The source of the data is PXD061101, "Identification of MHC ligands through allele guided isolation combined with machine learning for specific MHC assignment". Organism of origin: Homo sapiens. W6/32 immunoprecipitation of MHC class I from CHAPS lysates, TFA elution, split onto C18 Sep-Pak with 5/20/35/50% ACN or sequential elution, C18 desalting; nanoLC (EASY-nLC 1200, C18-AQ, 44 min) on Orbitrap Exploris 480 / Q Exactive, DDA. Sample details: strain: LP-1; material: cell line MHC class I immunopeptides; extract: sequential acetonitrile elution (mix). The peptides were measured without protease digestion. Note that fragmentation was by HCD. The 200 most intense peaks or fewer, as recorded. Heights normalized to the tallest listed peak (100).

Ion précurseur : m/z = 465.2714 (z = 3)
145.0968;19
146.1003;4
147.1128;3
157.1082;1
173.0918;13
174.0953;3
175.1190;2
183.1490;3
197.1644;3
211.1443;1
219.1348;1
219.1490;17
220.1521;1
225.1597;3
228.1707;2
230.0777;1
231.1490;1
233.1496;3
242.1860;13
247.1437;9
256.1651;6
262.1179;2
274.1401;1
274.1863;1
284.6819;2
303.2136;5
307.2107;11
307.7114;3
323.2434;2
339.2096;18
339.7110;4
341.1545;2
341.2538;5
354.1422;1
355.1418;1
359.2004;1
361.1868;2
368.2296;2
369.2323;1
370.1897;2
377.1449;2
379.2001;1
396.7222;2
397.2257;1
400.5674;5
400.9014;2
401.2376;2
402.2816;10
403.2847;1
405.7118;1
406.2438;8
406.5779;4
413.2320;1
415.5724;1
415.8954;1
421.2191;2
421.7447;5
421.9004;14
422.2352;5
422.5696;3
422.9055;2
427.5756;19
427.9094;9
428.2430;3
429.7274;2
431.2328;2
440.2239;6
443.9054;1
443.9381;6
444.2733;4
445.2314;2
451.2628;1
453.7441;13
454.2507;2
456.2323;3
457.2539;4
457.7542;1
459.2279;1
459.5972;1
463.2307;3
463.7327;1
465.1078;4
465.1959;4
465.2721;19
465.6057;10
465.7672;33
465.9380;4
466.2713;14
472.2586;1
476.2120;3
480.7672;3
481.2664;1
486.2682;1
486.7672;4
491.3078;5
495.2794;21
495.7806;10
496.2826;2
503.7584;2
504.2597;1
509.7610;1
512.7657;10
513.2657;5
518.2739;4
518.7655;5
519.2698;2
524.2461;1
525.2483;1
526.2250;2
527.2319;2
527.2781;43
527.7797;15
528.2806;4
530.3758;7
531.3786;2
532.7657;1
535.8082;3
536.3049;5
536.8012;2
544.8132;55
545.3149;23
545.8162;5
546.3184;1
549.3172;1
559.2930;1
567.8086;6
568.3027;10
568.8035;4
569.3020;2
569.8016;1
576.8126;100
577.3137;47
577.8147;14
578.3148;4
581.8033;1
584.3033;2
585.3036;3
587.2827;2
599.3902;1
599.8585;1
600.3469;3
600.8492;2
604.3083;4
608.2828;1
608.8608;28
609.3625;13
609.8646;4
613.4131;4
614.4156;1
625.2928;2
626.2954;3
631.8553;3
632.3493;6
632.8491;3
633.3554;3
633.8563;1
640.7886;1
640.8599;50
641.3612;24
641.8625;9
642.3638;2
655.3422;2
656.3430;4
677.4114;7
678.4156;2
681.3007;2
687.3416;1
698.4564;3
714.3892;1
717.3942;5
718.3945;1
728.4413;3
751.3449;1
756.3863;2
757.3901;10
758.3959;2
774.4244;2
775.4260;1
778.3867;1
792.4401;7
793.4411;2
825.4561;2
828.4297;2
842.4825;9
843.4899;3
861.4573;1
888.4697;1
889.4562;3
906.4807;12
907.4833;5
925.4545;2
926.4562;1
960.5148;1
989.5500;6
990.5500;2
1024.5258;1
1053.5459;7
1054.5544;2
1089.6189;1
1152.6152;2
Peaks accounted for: 147.11 is y1 +K | 303.21 is y2 +R | 402.28 is y3 +V | 530.38 is y4 +K | 677.41 is y5 +M(ox) | 339.21 is y5(2+) | 792.44 is y6 +D | 396.72 is y6(2+) | 906.48 is y7 +N | 453.74 is y7(2+) | 1053.55 is y8 +F | 527.28 is y8(2+) | 1152.62 is y9 +V | 576.81 is y9(2+) | 640.86 is y10(2+) +K | 427.58 is y10(3+) | 242.19 is b2 +IK | 341.25 is b3 +V | 717.39 is b6 +FND | 359.20 is b6(2+) | 613.41 is y5-64 | 307.21 is y5-64(2+) | 728.44 is y6-64 | 774.42 is y6-18 | 842.48 is y7-64 | 888.47 is y7-18 | 889.46 is y7-17 | 421.74 is y7-64(2+) | 445.23 is y7-17(2+) | 989.55 is y8-64 | 495.28 is y8-64(2+) | 518.27 is y8-18(2+) | 518.77 is y8-17(2+) | 544.81 is y9-64(2+) | 567.81 is y9-18(2+) | 568.30 is y9-17(2+) | 608.86 is y10-64(2+) | 631.86 is y10-18(2+) | 632.35 is y10-17(2+) | 225.16 is b2-17 | 323.24 is b3-18 | 443.94 is precursor-64(3+) | 459.60 is precursor-17(3+) | 465.27 is precursor(3+) | 219.15 is internal VF-28 | 228.17 is internal KV | 230.08 is internal ND | 247.14 is internal VF | 262.12 is internal FN | 361.19 is internal VFN | 377.14 is internal FND | 476.21 is internal VFND | 220.15 is internal VF-28 isotope | 307.71 is y5-64(2+) isotope | 339.71 is y5(2+) isotope | 397.23 is y6(2+) isotope | 403.28 is y3 isotope | 427.91 is y10(3+) isotope | 428.24 is y10(3+) 2nd isotope | 444.27 is precursor-64(3+) isotope | 465.61 is precursor(3+) isotope | 465.94 is precursor(3+) 2nd isotope | 495.78 is y8-64(2+) isotope | 496.28 is y8-64(2+) 2nd isotope | 519.27 is y8-17(2+) isotope | 527.78 is y8(2+) isotope | 528.28 is y8(2+) 2nd isotope | 531.38 is y4 isotope | 545.31 is y9-64(2+) isotope | 545.82 is y9-64(2+) 2nd isotope | 546.32 is y9-64(2+) 3rd isotope | 568.80 is y9-17(2+) isotope | 569.30 is y9-17(2+) 2nd isotope | 569.80 is y9-17(2+) 3rd isotope | 577.31 is y9(2+) isotope | 577.81 is y9(2+) 2nd isotope | 578.31 is y9(2+) 3rd isotope | 609.36 is y10-64(2+) isotope | 609.86 is y10-64(2+) 2nd isotope | 614.42 is y5-64 isotope | 632.85 is y10-17(2+) isotope | 633.36 is y10-17(2+) 2nd isotope | 633.86 is y10-17(2+) 3rd isotope | 641.36 is y10(2+) isotope | 641.86 is y10(2+) 2nd isotope | 642.36 is y10(2+) 3rd isotope | 678.42 is y5 isotope | 718.39 is b6 isotope | 775.43 is y6-18 isotope | 793.44 is y6 isotope | 843.49 is y7-64 isotope | 907.48 is y7 isotope | 990.55 is y8-64 isotope | 1054.55 is y8 isotope
Top candidate: IKVFNDM(ox)KVRK
Conf.: 99%
Competing matches: none
PTMs: oxidation on M7
Molecular formula: C62H108N18O16S
Calculated monoisotopic mass: 1392.7911 Da
Precursor error: +0.9 ppm
Explained intensity: 72%